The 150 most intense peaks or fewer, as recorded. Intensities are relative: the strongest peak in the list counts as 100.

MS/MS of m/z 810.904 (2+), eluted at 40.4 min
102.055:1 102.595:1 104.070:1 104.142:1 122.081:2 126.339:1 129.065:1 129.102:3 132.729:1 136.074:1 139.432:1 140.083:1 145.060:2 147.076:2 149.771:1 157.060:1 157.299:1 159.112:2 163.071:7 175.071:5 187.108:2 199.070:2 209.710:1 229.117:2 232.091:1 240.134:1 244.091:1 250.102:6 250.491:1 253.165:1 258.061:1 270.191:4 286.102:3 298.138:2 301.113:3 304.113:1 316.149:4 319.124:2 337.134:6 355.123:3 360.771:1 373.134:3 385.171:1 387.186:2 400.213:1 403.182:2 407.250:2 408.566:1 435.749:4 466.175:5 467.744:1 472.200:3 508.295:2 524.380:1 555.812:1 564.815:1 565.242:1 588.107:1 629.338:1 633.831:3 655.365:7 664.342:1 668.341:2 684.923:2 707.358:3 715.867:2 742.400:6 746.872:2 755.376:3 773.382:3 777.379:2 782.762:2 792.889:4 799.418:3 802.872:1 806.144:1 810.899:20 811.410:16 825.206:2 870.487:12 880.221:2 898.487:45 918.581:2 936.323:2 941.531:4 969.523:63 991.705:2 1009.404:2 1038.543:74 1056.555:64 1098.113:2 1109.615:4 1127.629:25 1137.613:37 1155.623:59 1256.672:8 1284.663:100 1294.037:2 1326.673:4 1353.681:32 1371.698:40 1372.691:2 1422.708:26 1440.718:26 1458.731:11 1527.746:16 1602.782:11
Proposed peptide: LRHTFSGVASVESSSG
Posterior probability: 0.99
Other possibilities: n/a
Mods: none
Calculated monoisotopic mass: 1619.7903 Da
Bond coverage: 14 of 15
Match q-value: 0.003
Protein: Alpha-2-HS-glycoprotein (AHSG, P12763)
Residues: 311-326
Observed mass: 1619.793 Da
Order taken from the database: L1-R2
Fragment matches:
163.071 → y2
250.102 → y3
337.134 → y4
466.175 → y5
565.242 → y6
270.191 → b2
407.250 → b3
508.295 → b4
655.365 → b5
742.400 → b6
799.418 → b7
898.487 → b8
969.523 → b9
1056.555 → b10
1155.623 → b11
1284.663 → b12
1371.698 → b13
1458.731 → b14
773.382 → b15(2+)
145.060 → y2-H2O
232.091 → y3-H2O
319.124 → y4-H2O
253.165 → b2-NH3
1038.543 → b10-H2O
1137.613 → b11-H2O
633.831 → b12-H2O(2+)
1353.681 → b13-H2O
1440.718 → b14-H2O
1527.746 → b15-H2O
870.487 → a8
941.531 → a9
1127.629 → a11
1256.672 → a12
810.899 → p(2+)
147.076 → int(SS-CO)
157.060 → int(SS-H2O)
159.112 → int(SV-CO)
175.071 → int(SS)
187.108 → int(SV)
229.117 → int(VE)
286.102 → int(ESS-H2O)
298.138 → int(SVE-H2O)
304.113 → int(ESS)
316.149 → int(SVE)
387.186 → int(ASVE)
403.182 → int(SVES)
102.055 → imm(E)
1372.691 → b13 isotope

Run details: Proteolytic digestion was not part of the sample preparation. Spectrometer: Orbitrap Fusion Lumos.